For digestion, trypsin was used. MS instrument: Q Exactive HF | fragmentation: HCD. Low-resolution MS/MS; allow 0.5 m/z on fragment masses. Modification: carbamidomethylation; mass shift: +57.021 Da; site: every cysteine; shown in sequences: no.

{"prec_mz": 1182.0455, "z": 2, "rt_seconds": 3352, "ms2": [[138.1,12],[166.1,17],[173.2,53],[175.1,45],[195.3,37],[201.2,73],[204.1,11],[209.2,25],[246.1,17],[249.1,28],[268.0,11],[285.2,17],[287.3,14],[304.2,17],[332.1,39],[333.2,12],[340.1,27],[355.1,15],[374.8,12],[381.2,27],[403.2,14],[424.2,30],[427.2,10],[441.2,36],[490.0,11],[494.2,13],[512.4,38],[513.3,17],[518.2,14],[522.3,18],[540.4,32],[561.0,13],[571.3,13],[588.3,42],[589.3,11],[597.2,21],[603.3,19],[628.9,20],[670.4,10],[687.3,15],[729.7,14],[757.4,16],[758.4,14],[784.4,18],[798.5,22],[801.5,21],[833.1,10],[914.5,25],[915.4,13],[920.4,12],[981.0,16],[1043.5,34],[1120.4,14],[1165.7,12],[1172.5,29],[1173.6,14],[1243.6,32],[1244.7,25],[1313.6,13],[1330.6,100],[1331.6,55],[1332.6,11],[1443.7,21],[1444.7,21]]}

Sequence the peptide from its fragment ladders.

The neutral mass is 2362.076 Da for the 2+ precursor at m/z 1182.0455.

y ladder, starting at 19.018 for water plus a proton, read from the C-terminus:
y1 175.1: +156.1 = R
y3 441.2: +266.1 = a gap (could be E + H, in either order)
y4 588.3: +147.1 = F
y5 687.3: +99.0 = V
y6 801.5: +114.2 = N
y7 914.5: +113.0 = L/I
y8 1043.5: +129.0 = E
y9 1172.5: +129.0 = E
y10 1243.6: +71.1 = A
y11 1330.6: +87.0 = S
y12 1443.7: +113.1 = L/I
How far from the last y ion to MH+? 919.4 = an unresolved gap

b ions, from the N-terminus, starting at a proton (1.007):
b2 201.2: +200.2 = a gap (could be A + E, or L/I + S, or T + V, in either order)
b3 332.1: +130.9 = M
b4 403.2: +71.1 = A
b5 540.4: +137.2 = H
b6 597.2: +56.8 = G
b7 757.4: +160.2 = C(+57.02)
b8 920.4: +163.0 = Y
b10 1120.4: +200.0 = a gap (could be A + E, or L/I + S, or T + V, in either order)

Together the steps give <200.2>MAHGCYLSAEELNVF<266.1>R, with each open stretch written as its mass. Each L may be isoleucine.

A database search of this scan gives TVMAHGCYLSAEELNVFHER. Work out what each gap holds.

The gap of 200.2 is TV, calculated 200.116.
The gap of 266.1 is HE, calculated 266.102.
Whole peptide: calculated 2362.083 Da, measured 2362.076.

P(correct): 99%
Identified fragments: {"175.1": "y1", "441.2": "y3", "588.3": "y4", "687.3": "y5", "801.5": "y6", "914.5": "y7", "1043.5": "y8", "1172.5": "y9", "1243.6": "y10", "1330.6": "y11", "1443.7": "y12", "981.0": "y16^2", "201.2": "b2", "332.1": "b3", "403.2": "b4", "540.4": "b5", "597.2": "b6", "757.4": "b7", "920.4": "b8", "1120.4": "b10", "424.2": "y3-NH3", "571.3": "y4-NH3", "670.4": "y5-NH3", "784.4": "y6-NH3", "1313.6": "y11-NH3", "522.3": "b5-H2O", "173.2": "a2", "512.4": "a5", "304.2": "y2 or a3", "589.3": "y4 isotope", "915.4": "y7 isotope", "1173.6": "y9 isotope", "1244.7": "y10 isotope", "1331.6": "y11 isotope", "1444.7": "y12 isotope"}